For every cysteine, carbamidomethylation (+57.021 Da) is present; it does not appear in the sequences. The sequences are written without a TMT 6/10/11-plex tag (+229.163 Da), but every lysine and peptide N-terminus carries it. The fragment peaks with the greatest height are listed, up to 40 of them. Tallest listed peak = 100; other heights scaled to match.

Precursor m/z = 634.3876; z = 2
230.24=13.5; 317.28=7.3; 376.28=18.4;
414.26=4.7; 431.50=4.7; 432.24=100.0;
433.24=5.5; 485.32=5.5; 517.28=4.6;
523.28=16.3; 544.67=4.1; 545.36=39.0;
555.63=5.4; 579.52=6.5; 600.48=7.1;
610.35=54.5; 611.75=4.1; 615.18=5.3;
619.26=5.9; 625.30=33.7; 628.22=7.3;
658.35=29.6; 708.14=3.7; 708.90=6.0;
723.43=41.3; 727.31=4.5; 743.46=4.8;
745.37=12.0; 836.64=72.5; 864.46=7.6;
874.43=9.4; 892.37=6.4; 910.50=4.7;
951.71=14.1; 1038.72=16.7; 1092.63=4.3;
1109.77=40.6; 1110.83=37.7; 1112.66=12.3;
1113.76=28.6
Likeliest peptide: SDIISFK
Probability: 99%
Modifications: only the fixed ones | Mass error: +1.4 ppm | Intensity explained: 68% | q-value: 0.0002 | Source protein: Syntaxin 8 (PAPYR_7287, A0ABQ8UJ22) | Organism: Paratrimastix pyriformis | Observed mass: 1266.761 Da | Order not shown by the fragments: none
Assigned peaks: 317.28 b1, 376.28 y1, 414.26 b2-H2O, 432.24 b2, 433.24 b2 13C, 517.28 a3, 523.28 y2, 545.36 b3, 610.35 y3, 625.30 p-H2O(2+), 658.35 b4, 723.43 y4, 727.31 b5-H2O, 745.37 b5, 836.64 y5, 864.46 a6, 874.43 b6-H2O, 892.37 b6, 951.71 y6

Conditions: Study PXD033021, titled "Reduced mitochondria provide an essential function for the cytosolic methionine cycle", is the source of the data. Species: Paratrimastix pyriformis. Sample details: material: cells; tmt channels: differential centrifugation subcellular fractions (LOPIT). Protein cleavage by trypsin. The spectra come from Orbitrap Fusion, and fragmentation was by CID. MS2 resolution: low (0.5 m/z tolerance).